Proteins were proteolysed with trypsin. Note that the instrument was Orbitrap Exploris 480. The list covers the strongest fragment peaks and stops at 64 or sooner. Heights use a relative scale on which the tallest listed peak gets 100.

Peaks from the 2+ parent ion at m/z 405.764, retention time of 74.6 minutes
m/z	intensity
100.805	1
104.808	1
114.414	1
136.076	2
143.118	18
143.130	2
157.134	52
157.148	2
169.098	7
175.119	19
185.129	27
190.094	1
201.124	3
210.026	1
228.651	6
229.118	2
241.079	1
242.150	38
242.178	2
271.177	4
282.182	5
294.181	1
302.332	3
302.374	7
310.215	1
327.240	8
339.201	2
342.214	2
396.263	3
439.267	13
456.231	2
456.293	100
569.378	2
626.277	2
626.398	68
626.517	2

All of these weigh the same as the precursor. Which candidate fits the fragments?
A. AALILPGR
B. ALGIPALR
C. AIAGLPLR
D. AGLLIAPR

Answer: B

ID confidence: near certain
Explained peaks:
157.134 → a2
169.098 → internal PA
175.119 → y1
185.129 → b2
228.651 → y4^2+
242.150 → b3
271.177 → y2-NH3
282.182 → internal IPA
339.201 → internal GIPA
342.214 → y3-NH3
439.267 → y4-NH3
456.293 → y4
569.378 → y5
626.398 → y6